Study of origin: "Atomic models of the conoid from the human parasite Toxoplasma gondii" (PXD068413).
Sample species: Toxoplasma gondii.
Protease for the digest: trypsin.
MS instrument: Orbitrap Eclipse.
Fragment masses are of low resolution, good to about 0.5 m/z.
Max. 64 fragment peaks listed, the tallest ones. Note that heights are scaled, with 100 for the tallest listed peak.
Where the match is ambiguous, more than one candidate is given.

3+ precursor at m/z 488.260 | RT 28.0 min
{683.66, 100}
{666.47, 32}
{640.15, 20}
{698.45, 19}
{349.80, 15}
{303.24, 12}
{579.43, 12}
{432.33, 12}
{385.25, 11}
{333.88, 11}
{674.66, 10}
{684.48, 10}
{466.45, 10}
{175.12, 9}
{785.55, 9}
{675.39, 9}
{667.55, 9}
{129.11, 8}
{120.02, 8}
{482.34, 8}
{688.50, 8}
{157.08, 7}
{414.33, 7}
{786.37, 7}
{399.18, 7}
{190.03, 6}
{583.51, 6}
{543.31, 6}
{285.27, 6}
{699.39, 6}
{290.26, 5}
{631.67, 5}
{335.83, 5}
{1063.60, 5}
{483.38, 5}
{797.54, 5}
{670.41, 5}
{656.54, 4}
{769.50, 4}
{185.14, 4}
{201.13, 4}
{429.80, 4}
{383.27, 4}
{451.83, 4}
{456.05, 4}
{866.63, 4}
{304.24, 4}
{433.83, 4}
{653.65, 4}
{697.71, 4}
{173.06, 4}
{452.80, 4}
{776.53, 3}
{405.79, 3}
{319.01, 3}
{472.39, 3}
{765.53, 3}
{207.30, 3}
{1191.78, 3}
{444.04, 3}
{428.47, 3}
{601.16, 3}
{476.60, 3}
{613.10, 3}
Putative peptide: PSIRDEVSFEKR, confident, 99%
Mods: none
Monoisotopic mass: 1461.7576 Da
Explained intensity: 57%
Backbone bonds with an ion: 9 of 11
Species: Toxoplasma gondii
Neutral mass: 1461.758 Da
Order not fixed by the main ion series: R4-E6
Peak assignments:
{683.66, 100} (y11^2)
{666.47, 32} (y5)
{640.15, 20} (y10^2)
{698.45, 19} (b6)
{349.80, 15} (b6^2)
{303.24, 12} (y2)
{579.43, 12} (y4)
{432.33, 12} (y3)
{385.25, 11} (unassigned)
{333.88, 11} (y5^2)
{674.66, 10} (y11-H2O^2)
{684.48, 10} (unassigned)
{466.45, 10} (unassigned)
{175.12, 9} (y1)
{785.55, 9} (unassigned)
{675.39, 9} (unassigned)
{667.55, 9} (y5 M+1)
{129.11, 8} (unassigned)
{120.02, 8} (unassigned)
{482.34, 8} (unassigned)
{688.50, 8} (unassigned)
{157.08, 7} (unassigned)
{414.33, 7} (y3-H2O)
{786.37, 7} (unassigned)
{399.18, 7} (unassigned)
{190.03, 6} (unassigned)
{583.51, 6} (y9^2)
{543.31, 6} (unassigned)
{285.27, 6} (unassigned)
{699.39, 6} (b6 M+1)
{290.26, 5} (y4^2)
{631.67, 5} (unassigned)
{335.83, 5} (unassigned)
{1063.60, 5} (unassigned)
{483.38, 5} (unassigned)
{797.54, 5} (b7)
{670.41, 5} (unassigned)
{656.54, 4} (unassigned)
{769.50, 4} (unassigned)
{185.14, 4} (b2)
{201.13, 4} (unassigned)
{429.80, 4} (unassigned)
{383.27, 4} (y6^2)
{451.83, 4} (unassigned)
{456.05, 4} (unassigned)
{866.63, 4} (unassigned)
{304.24, 4} (unassigned)
{433.83, 4} (b8-H2O^2)
{653.65, 4} (unassigned)
{697.71, 4} (unassigned)
{173.06, 4} (unassigned)
{452.80, 4} (unassigned)
{776.53, 3} (unassigned)
{405.79, 3} (unassigned)
{319.01, 3} (unassigned)
{472.39, 3} (unassigned)
{765.53, 3} (y6)
{207.30, 3} (unassigned)
{1191.78, 3} (unassigned)
{444.04, 3} (unassigned)
{428.47, 3} (unassigned)
{601.16, 3} (unassigned)
{476.60, 3} (unassigned)
{613.10, 3} (unassigned)